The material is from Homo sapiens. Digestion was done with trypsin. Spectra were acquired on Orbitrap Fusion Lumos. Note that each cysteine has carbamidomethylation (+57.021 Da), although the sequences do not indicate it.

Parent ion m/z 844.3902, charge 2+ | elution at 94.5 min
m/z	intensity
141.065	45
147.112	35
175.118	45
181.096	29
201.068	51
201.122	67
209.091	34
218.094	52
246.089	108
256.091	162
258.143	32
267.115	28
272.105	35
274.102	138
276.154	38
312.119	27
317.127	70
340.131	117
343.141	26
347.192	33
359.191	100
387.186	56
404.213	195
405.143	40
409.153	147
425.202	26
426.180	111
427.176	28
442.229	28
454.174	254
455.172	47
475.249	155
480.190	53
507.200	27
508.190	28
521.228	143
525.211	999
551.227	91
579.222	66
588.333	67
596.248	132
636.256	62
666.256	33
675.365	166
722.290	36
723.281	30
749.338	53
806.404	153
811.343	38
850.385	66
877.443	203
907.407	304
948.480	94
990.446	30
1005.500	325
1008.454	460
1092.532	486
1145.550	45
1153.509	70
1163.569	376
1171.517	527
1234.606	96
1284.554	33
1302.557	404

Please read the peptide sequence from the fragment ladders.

The 2+ precursor at m/z 844.3902 corresponds to a neutral mass of 1686.766 Da.

y series, read from the C-terminus, beginning at water plus a proton (19.018):
y1 147.112: +128.094 = K
y2 276.154: +129.042 = E
y3 347.192: +71.038 = A
y4 404.213: +57.021 = G
y5 475.249: +71.036 = A
y6 588.333: +113.084 = L/I
y7 675.365: +87.032 = S
y8 806.404: +131.039 = M
y9 877.443: +71.039 = A
y10 948.480: +71.037 = A
y11 1005.500: +57.020 = G
y12 1092.532: +87.032 = S
y13 1163.569: +71.037 = A
y14 1234.606: +71.037 = A
Gap between the last y ion and the whole peptide (MH+): 453.17 = an unread stretch

For the b series, read from the N-terminus and start from a proton (1.007):
b2 209.091: +208.084 = possibly A + H (order not shown)
b3 340.131: +131.040 = M
b4 454.174: +114.043 = N
b5 525.211: +71.037 = A
b6 596.248: +71.037 = A
b 811.343: +215.095 = possibly N + T, or Q + S (order not shown)

Partial sequence: <208.084>MNAASGAAMSLAGAEK. Read L as L or I.

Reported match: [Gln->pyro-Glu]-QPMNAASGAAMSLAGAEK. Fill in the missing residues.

Gap 208.084 -> [Gln->pyro-Glu]-QP (208.085)
Calculated mass 1686.771 Da; observed 1686.766 Da.

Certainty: very strong, 99%
What each peak is:
| m/z | ion |
|---|---|
| 147.11 | y1 |
| 181.10 | a2 |
| 201.12 | int(SL) |
| 209.09 | b2 |
| 218.09 | int(MN-CO) |
| 246.09 | int(MN) |
| 258.14 | y2-H2O |
| 276.15 | y2 |
| 317.13 | int(MNA) |
| 340.13 | b3 |
| 343.14 | int(PMN) |
| 347.19 | y3 |
| 387.19 | y4-NH3 |
| 404.21 | y4 |
| 426.18 | a4 |
| 454.17 | b4 |
| 475.25 | y5 |
| 507.20 | b5-H2O |
| 508.19 | b5-NH3 |
| 525.21 | b5 |
| 579.22 | b6-NH3 |
| 588.33 | y6 |
| 596.25 | b6 |
| 666.26 | b7-NH3 |
| 675.37 | y7 |
| 722.29 | b8-H2O |
| 723.28 | b8-NH3 |
| 806.40 | y8 |
| 811.34 | b9 |
| 877.44 | y9 |
| 948.48 | y10 |
| 1005.50 | y11 |
| 1092.53 | y12 |
| 1145.55 | y13-H2O |
| 1163.57 | y13 |
| 1234.61 | y14 |
Likely interfering peptide: GTDIMYTGTLDCWR (2+, m/z 844.87): y1 175.12, b3 274.10, y3 521.23, y4 636.26, y5 749.34, y6 850.39, y7 907.41, y8 1008.45, y9 1171.52, y10 1302.56